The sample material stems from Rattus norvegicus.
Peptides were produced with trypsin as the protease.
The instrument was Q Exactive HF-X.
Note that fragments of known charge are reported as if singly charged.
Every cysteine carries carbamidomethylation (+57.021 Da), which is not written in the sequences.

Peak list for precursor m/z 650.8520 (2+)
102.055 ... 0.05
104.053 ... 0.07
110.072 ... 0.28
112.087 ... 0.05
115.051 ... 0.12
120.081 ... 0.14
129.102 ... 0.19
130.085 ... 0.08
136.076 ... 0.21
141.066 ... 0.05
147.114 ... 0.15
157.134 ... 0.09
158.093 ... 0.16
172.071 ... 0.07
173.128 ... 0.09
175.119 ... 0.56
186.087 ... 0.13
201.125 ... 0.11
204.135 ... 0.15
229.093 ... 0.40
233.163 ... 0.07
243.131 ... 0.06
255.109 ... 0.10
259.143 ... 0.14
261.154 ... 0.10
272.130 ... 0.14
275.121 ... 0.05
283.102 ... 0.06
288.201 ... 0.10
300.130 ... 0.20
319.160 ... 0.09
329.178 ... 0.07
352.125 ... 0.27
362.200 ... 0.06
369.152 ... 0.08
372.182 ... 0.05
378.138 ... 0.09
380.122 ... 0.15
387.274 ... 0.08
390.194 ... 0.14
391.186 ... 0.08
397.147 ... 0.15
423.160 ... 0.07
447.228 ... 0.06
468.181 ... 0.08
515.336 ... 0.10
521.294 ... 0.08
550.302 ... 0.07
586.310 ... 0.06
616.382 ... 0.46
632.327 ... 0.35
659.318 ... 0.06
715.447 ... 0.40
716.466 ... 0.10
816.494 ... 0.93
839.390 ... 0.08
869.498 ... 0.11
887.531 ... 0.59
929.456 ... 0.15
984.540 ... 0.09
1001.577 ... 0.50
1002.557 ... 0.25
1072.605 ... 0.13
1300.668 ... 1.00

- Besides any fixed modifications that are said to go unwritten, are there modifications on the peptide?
  No, none to report.

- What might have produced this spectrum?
  GGNANATVTQVLR
Est. probability: 99%

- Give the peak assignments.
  [(175.119, "y1"), (288.201, "y2"), (387.274, "y3"), (515.336, "y4"), (616.382, "y5"), (715.447, "y6"), (816.494, "y7"), (887.531, "y8"), (1001.577, "y9"), (1072.605, "y10"), (115.051, "b2"), (229.093, "b3"), (300.130, "b4"), (158.093, "y1-NH3"), (984.540, "y9-NH3"), (283.102, "b4-NH3"), (397.147, "b5-NH3"), (468.181, "b6-NH3"), (172.071, "internal GN"), (173.128, "internal TV-CO"), (186.087, "internal NA"), (201.125, "internal TV"), (112.087, "immonium R-NH3")]

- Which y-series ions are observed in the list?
  y1, y2, y3, y4, y5, y6, y7, y8, y9 and y10.